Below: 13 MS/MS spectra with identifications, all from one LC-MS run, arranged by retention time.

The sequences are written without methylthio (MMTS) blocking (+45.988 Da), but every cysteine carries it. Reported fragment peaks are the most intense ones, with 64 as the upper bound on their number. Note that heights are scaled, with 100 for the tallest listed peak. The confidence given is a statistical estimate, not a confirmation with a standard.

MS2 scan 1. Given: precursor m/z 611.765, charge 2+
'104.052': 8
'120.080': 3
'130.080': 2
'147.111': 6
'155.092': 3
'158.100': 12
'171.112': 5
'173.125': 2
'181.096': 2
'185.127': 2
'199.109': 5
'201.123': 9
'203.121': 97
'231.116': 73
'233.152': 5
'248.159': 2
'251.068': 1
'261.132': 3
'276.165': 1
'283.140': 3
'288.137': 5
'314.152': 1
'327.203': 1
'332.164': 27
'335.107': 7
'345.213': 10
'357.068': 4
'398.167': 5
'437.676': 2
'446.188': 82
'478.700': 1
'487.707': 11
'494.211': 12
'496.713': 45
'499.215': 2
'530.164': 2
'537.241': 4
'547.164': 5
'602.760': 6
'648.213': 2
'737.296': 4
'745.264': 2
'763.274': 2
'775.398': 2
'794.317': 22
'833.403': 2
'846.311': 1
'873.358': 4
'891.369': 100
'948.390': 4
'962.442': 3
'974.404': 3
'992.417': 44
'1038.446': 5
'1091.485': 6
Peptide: MVTPGQDCPTK (secure)
Matched intensity: 89%
Source protein: Fructose-bisphosphate aldolase (HPBE_LOCUS19354, A0A3P8F538)
Peak annotations:
immonium M	104.052
y1	147.111
int TP-CO	171.112
int TP-H2O	181.096
int TP	199.109
int VT	201.123
a2	203.121
b2	231.116
y2	248.159
int PGQ	283.140
b3-H2O	314.152
y3-H2O	327.203
b3	332.164
y3	345.213
int PGQD	398.167
y8-NH3^2	437.676
y8^2	446.188
y9-H2O^2	487.707
y4	494.211
y9^2	496.713
y10-H2O^2	537.241
int PGQDC	547.164
parent-H2O^2	602.760
y6	737.296
y7	794.317
y8-H2O	873.358
y8	891.369
y9-H2O	974.404
y9	992.417
y10	1091.485

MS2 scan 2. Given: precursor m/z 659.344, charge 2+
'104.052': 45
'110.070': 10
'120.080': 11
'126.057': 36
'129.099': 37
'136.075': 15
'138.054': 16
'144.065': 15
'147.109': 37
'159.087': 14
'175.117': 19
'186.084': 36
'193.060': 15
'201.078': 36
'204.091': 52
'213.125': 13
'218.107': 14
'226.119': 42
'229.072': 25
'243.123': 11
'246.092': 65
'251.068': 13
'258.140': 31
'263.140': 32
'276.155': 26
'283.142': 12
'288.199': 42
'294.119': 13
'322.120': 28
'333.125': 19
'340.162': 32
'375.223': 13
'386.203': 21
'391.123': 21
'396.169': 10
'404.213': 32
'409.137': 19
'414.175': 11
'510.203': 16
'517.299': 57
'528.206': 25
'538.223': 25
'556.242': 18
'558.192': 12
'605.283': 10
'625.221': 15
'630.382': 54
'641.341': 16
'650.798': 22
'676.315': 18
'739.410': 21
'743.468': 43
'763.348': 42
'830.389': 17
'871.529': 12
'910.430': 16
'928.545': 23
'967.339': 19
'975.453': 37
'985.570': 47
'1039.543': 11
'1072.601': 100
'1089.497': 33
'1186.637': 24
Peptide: MNSGGQIILQQ(deam)K (probable)
Matched intensity: 35%
Source protein: CVNH domain-containing protein (HPBE_LOCUS6989, A0A3P7X8M9)
Peak annotations:
immonium M	104.052
b2	246.092
y2	276.155
b3	333.125
y3-H2O	386.203
y3	404.213
y4	517.299
b6-NH3	558.192
y5	630.382
y6	743.468
y7	871.529
y8	928.545
y9	985.570
y10	1072.601
y11	1186.637

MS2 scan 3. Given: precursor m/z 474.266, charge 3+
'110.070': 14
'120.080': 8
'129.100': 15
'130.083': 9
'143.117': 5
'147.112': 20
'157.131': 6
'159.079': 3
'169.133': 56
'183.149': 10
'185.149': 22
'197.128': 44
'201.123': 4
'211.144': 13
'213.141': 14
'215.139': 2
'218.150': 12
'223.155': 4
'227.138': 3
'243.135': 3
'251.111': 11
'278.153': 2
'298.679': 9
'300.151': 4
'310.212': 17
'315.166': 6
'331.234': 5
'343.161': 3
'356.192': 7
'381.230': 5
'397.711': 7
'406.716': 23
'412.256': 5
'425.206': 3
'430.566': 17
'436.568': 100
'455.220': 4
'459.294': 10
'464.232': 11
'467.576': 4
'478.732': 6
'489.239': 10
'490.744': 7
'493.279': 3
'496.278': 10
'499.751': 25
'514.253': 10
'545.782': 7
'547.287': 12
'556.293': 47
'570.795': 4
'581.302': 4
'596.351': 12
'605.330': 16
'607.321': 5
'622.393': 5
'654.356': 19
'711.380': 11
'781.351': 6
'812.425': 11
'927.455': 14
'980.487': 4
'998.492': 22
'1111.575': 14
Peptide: IPVLADTN(deam)HQIAK (secure)
Matched intensity: 72%
Source protein: thioredoxin-dependent peroxiredoxin (HPBE_LOCUS24496, A0A183GP77)
Peak annotations:
immonium H	110.070
y1	147.112
int PV-CO	169.133
a2	183.149
int PV	197.128
y2-NH3	201.123
b2	211.144
y2	218.150
y5^2	298.679
b3	310.212
y3	331.234
y6^2	356.192
y7-H2O^2	397.711
y7^2	406.716
y12^3	436.568
y8-H2O^2	455.220
y4	459.294
y8^2	464.232
y9-H2O^2	490.744
int PVLAD	496.278
y9^2	499.751
b10^2	545.782
y10-H2O^2	547.287
y10^2	556.293
y5	596.351
y12^2	654.356
y6	711.380
y7	812.425
y8	927.455
y9-H2O	980.487
y9	998.492
y10	1111.575

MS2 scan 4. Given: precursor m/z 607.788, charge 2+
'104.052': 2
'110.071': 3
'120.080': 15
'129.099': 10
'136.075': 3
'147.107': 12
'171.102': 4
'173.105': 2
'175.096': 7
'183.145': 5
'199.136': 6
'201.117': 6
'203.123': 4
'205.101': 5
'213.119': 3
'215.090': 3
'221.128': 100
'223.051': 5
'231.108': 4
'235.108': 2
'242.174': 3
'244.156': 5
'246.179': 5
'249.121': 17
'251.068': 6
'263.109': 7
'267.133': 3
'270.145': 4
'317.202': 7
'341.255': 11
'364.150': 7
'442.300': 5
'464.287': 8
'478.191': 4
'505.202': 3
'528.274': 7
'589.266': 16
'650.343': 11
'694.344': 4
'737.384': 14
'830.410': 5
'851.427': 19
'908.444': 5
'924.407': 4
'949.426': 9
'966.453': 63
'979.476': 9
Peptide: TFDNSADFAVK (secure)
Matched intensity: 60%
Source protein: Metalloendopeptidase (HPBE_LOCUS16642, A0A183G4Z8)
Peak annotations:
immonium F	120.080
a2	221.128
b2-H2O	231.108
y2	246.179
b2	249.121
b3	364.150
y4	464.287
b4	478.191
y6	650.343
y7	737.384
y8	851.427
y9-NH3	949.426
y9	966.453

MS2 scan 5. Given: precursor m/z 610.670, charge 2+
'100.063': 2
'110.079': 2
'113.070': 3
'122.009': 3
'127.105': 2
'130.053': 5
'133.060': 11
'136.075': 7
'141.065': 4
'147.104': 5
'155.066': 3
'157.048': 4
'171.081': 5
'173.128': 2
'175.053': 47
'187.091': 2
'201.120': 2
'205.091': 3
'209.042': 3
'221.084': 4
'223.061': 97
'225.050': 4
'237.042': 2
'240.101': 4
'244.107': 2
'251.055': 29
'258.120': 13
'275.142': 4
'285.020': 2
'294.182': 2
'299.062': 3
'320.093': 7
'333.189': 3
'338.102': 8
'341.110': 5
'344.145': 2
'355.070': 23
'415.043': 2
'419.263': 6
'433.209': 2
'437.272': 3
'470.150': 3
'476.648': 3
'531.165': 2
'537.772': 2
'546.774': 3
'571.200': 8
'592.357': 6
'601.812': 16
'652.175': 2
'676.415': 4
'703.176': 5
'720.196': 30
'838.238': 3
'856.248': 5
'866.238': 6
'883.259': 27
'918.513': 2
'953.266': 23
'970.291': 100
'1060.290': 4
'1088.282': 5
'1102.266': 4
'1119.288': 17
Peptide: TCSYCTEGEN and a sodium ion in place of a proton (+21.982 Da), position not fixed by the fragments (probable)
Source protein: ShKT domain-containing protein (HPBE_LOCUS17348, A0A183G6L3)
Peak annotations:
y1	133.060
immonium Y	136.075
b2	251.055
y3	341.110
y4	470.150
y5	571.200
y6-NH3	703.176
y6	720.196
y7-NH3	866.238
y7	883.259
y8-NH3	953.266
y8	970.291
a9	1060.290
b9	1088.282
y9-NH3	1102.266
y9	1119.288

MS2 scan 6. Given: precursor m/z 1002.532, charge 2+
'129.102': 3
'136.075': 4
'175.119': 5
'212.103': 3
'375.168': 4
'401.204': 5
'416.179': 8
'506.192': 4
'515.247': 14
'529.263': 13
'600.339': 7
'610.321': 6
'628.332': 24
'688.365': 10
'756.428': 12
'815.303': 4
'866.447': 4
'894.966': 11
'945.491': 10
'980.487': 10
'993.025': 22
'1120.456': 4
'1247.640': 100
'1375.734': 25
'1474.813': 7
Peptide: ITGEQVKPAVNAALESGYR isolated at M+1 (secure)
Matched intensity: 89%
Source protein: Aldo_ket_red domain-containing protein (HPBE_LOCUS17382, A0A183G6P2)
Peak annotations:
immonium Y	136.075
y1	175.119
b4	401.204
int TGEQ	416.179
b5	529.263
a6	600.339
b6-H2O	610.321
b6	628.332
y13^2	688.365
b7	756.428
y8	866.447
y17^2	894.966
y18^2	945.491
y9	980.487
parent-H2O^2	993.025
y12	1247.640
y13	1375.734
y14	1474.813

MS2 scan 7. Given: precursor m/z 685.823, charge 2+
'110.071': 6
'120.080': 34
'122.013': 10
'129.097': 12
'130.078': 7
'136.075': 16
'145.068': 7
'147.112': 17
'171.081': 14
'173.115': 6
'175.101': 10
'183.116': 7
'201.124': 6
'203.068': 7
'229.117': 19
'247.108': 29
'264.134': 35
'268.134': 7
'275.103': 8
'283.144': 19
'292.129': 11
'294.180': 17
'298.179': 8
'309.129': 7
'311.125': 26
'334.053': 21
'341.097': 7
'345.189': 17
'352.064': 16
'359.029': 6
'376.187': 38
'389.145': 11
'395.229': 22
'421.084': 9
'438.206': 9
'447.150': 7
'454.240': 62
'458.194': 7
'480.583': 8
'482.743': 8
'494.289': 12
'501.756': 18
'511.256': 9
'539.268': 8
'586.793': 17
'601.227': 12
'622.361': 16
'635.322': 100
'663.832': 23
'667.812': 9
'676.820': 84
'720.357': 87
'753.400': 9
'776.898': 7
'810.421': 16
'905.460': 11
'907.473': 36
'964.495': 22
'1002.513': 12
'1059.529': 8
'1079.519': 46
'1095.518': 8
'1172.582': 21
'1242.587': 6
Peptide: QYN(deam)GPGMQVTFK (secure)
Matched intensity: 43%
Source protein: SCP domain-containing protein (HPBE_LOCUS18984, A0A183GAE5)
Peak annotations:
immonium F	120.080
immonium Y	136.075
y1	147.112
int VT	201.124
a2	264.134
b2-NH3	275.103
b2	292.129
y2	294.180
b3-H2O	389.145
y3	395.229
b4-NH3	447.150
y8^2	454.240
y9^2	482.743
y4	494.289
b6-NH3	601.227
y5	622.361
parent-H2O^2	676.820
y6	753.400
y7	810.421
y8	907.473
y9	964.495
y10	1079.519
y11	1242.587

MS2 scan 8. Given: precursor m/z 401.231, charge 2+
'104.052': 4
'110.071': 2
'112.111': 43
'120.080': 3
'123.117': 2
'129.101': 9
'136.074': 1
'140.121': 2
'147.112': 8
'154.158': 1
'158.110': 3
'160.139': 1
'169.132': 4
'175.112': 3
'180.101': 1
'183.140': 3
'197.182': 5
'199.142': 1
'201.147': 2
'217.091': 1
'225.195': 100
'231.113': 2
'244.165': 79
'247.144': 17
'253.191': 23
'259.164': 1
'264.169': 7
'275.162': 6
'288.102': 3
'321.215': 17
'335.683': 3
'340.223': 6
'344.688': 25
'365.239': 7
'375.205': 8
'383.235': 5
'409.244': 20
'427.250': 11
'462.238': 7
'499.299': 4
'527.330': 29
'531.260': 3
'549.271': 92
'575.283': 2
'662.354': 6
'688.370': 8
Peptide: (+26)-LLSSMPK (probable)
Matched intensity: 71%
Source protein: Salivary lipocalin (HPBE_LOCUS12872, A0A183FWN8)
Peak annotations:
immonium M	104.052
a1	112.111
y1-H2O	129.101
y1	147.112
a2	225.195
y2	244.165
b2	253.191
b3	340.223
y3	375.205
b4-H2O	409.244
b4	427.250
y4	462.238
y5-H2O	531.260
y5	549.271
y6	662.354

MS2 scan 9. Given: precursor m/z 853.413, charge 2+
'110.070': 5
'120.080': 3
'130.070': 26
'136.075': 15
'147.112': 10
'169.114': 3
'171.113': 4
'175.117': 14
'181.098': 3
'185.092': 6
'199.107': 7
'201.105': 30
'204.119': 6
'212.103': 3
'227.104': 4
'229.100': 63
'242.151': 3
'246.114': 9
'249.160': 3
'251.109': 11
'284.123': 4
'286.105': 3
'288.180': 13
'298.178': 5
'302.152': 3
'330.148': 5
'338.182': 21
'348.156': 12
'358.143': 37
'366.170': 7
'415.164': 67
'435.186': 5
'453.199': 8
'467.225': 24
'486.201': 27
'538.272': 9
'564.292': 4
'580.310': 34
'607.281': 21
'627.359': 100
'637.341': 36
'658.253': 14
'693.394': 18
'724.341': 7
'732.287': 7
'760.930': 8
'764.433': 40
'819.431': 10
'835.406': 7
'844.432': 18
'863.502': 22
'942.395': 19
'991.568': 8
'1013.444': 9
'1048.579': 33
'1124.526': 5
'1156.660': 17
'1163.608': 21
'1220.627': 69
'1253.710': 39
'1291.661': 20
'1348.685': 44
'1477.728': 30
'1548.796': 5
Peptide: (+26)-MAEGAGDGQVAIIEYR (probable)
Matched intensity: 63%
Source protein: Large ribosomal subunit protein uL10 (HPBE_LOCUS182, A0A183F257)
Peak annotations:
a1	130.070
immonium Y	136.075
int VA	171.113
y1	175.117
a2	201.105
b2	229.100
a3	330.148
y2	338.182
b3	358.143
b4	415.164
y3	467.225
b5	486.201
y4	580.310
b7	658.253
y5	693.394
y6	764.433
y7	863.502
b10	942.395
y8	991.568
b11	1013.444
y9	1048.579
y10	1163.608
y11	1220.627
y12	1291.661
y13	1348.685
y14	1477.728

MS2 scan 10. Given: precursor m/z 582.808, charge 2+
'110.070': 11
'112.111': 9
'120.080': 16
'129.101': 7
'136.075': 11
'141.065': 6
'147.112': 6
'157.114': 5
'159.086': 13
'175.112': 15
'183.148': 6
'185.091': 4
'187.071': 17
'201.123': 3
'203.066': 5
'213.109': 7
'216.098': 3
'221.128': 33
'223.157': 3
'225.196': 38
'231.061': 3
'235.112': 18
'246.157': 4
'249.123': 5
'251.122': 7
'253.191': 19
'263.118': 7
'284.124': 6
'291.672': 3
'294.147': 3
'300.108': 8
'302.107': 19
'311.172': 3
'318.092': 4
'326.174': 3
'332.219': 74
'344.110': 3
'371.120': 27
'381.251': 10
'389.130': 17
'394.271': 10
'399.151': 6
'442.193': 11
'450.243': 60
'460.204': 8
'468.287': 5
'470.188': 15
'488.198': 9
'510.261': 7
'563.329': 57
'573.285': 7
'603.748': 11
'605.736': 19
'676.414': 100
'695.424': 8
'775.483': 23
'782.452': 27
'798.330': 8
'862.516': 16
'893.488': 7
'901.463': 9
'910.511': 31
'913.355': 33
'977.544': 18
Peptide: ADDSVLIGFAR isolated at M+1 (secure)
Matched intensity: 41%
Source protein: PAN domain protein (HPBE_LOCUS12, A0A183F1S4)
Peak annotations:
immonium F	120.080
b2	187.071
y2	246.157
int DDS	318.092
b4-H2O	371.120
b4	389.130
y4	450.243
a5	460.204
b5-H2O	470.188
b5	488.198
y5	563.329
y6	676.414
y7	775.483
y8	862.516
y9	977.544

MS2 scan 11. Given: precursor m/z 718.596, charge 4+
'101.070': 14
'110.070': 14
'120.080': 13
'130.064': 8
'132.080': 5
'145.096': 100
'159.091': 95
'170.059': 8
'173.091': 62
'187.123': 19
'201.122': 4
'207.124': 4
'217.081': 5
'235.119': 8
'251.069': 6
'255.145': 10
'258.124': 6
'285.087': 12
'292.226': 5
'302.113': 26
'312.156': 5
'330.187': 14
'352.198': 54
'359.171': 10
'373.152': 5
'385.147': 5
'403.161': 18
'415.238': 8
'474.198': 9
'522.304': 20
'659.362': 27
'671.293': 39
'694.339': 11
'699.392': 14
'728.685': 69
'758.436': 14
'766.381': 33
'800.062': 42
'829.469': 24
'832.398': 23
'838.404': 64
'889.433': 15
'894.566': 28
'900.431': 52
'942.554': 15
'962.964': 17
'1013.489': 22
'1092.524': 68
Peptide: TAWDTLGTTFNDEAQQQLAVHGLPHV with a sodium ion in place of a proton (+21.982 Da); the site is not settled (probable)
Source protein: GLOBIN domain-containing protein (HPBE_LOCUS7986, A0A183FL83)
Peak annotations:
immonium Q	101.070
immonium H	110.070
immonium F	120.080
a2	145.096
immonium W	159.091
b2	173.091
int PH-CO	207.124
int DT	217.081
int PH	235.119
y2	255.145
int AW	258.124
int WD	302.113
y6^2	330.187
y3	352.198
b3	359.171
int AWD	373.152
int WDT-H2O	385.147
int WDT	403.161
y8^2	415.238
b4	474.198
y5	522.304
y6	659.362
y13^2	699.392
y20^3	728.685
y7	758.436
y21^3	766.381
y22^3	800.062
y8	829.469
y23^3	838.404
y16^2	889.433
y24^3	900.431
y9	942.554
y17^2	962.964
y18^2	1013.489
y20^2	1092.524

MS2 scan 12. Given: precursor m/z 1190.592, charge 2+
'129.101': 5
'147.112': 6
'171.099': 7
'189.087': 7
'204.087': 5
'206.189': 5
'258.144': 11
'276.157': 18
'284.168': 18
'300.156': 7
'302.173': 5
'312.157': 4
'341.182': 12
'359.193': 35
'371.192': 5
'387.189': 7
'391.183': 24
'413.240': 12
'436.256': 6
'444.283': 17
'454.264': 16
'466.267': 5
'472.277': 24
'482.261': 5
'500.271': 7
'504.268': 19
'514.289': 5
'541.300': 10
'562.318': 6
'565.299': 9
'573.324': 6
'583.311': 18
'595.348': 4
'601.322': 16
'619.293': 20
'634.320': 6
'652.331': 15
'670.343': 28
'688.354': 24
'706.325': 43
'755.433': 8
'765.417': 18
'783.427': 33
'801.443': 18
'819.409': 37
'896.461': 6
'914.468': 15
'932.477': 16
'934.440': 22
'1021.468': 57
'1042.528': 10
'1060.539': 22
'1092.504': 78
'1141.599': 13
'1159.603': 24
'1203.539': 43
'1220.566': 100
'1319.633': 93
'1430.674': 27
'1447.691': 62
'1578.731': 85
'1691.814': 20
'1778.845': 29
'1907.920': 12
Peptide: STLGLESLMQVQASDLSDLDEK isolated at M+1 (probable)
Matched intensity: 88%
Source protein: ADF-H domain-containing protein (HPBE_LOCUS12570, A0A3P8A8R3)
Peak annotations:
y1-H2O	129.101
y1	147.112
b2	189.087
y2-H2O	258.144
y2	276.157
int GLE	300.156
b3	302.173
b4-H2O	341.182
b4	359.193
int GLES	387.189
y3	391.183
int LGLE	413.240
a5	444.283
b5-H2O	454.264
b5	472.277
y4	504.268
a6	573.324
b6-H2O	583.311
b6	601.322
y5	619.293
b7-H2O	670.343
b7	688.354
y6	706.325
b8-H2O	783.427
b8	801.443
y7	819.409
b9-H2O	914.468
b9	932.477
y8	934.440
y9	1021.468
b10-H2O	1042.528
b10	1060.539
y10	1092.504
b11-H2O	1141.599
b11	1159.603
y11-NH3	1203.539
y11	1220.566
y12	1319.633
y13-NH3	1430.674
y13	1447.691
y14	1578.731
y15	1691.814
y16	1778.845

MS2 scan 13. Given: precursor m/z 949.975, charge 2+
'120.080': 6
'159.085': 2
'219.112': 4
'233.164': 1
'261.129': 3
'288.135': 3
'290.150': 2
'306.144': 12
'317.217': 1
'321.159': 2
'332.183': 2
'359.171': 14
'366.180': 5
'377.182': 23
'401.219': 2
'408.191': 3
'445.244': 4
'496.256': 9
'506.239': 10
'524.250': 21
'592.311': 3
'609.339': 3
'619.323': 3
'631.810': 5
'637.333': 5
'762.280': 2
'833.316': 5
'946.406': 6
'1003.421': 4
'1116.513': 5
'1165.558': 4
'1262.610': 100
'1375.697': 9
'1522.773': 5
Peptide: SAFAFIPGTCDELALGIK (probable)
Matched intensity: 85%
Source protein: Apyrase-3 (apy-3, G4WZX9)
Peak annotations:
immonium F	120.080
int AF	219.112
b3-H2O	288.135
int AFA	290.150
b3	306.144
y3	317.217
b4-H2O	359.171
int FAF	366.180
b4	377.182
a5	496.256
b5-H2O	506.239
b5	524.250
a6	609.339
b6-H2O	619.323
y12^2	631.810
b6	637.333
y11	1165.558
y12	1262.610
y13	1375.697
y14	1522.773

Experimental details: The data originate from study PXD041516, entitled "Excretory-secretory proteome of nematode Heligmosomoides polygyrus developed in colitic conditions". The specimen is from Heligmosomoides polygyrus bakeri. The study compares the excretory-secretory proteins of Heligmosomoides polygyrus bakeri fourth-stage larvae, males and females, that developed in mice with dextran sulphate sodium-induced colitis or in untreated control mice. Larvae were collected six days after infection, cultured by sex, and their secreted proteins identified by LC-MS/MS. Proteins were cut into peptides with trypsin. The experiment used LTQ Orbitrap Elite as its mass spectrometer.